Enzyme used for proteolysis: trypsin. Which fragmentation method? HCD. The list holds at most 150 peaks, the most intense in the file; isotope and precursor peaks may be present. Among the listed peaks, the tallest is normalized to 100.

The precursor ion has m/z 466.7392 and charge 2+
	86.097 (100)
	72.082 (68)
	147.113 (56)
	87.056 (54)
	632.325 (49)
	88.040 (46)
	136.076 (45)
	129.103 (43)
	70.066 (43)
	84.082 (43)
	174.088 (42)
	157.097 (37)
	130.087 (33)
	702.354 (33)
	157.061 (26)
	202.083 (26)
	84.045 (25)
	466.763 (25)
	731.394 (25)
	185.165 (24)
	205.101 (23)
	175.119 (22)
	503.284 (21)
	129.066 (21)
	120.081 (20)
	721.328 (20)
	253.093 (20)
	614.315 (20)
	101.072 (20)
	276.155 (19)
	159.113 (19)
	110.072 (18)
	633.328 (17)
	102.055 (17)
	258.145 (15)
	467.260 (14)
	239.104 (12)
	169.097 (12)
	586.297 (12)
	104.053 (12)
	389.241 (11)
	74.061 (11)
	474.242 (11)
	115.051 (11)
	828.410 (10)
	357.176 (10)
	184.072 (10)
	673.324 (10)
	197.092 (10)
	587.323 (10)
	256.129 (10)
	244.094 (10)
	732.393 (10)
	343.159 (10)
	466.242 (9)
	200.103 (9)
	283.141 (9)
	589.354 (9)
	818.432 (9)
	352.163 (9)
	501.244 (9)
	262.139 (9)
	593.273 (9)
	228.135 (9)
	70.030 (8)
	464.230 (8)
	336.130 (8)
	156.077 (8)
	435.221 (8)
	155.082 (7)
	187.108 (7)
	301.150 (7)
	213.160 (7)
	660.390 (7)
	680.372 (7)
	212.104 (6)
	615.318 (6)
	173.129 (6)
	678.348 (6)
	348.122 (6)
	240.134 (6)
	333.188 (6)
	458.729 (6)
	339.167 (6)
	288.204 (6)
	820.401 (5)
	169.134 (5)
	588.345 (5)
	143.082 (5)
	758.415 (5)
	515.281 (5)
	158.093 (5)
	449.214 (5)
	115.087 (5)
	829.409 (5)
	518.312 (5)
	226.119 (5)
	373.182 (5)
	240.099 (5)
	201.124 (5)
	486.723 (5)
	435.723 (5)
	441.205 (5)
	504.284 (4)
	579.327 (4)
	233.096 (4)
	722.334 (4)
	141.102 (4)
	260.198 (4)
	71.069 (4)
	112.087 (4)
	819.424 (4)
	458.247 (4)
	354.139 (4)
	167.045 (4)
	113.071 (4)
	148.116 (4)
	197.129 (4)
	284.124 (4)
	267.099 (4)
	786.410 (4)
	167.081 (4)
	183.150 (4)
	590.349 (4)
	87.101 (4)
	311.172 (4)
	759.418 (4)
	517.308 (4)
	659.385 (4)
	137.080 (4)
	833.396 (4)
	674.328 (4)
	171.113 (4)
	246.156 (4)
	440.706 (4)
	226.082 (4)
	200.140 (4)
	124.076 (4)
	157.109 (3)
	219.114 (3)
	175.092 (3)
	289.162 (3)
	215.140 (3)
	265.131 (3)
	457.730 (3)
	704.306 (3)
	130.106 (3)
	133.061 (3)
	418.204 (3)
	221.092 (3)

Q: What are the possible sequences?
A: NSVENLEK (99%)

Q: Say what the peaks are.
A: L/I immonium (86.097), V immonium (72.082), y1 (147.113), a1 (87.056), y5 (632.325), y1-H2O (129.103), K-NH3 immonium (84.082), a2 (174.088), y1-NH3 (130.087), b2 (202.083), E-H2O immonium (84.045), y6 (731.394), y4 (503.284), y5-H2O (614.315), y2 (276.155), y5 iso1 (633.328), E immonium (102.055), y2-H2O (258.145), y3 (389.241), internal ENL (357.176), b2-H2O (184.072), y6 iso1 (732.393), internal VEN (343.159), b3-H2O (283.141), y7 (818.432), b3 (301.150), y5-H2O iso1 (615.318), internal ENL-H2O (339.167), y4 iso1 (504.284), y1 iso1 (148.116), b3-NH3 (284.124), L/I immonium iso1 (87.101), a2 iso1 (175.092), precursor-H2O^2+ (457.730), y1-H2O iso1 (130.106)

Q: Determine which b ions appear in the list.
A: b2 and b3.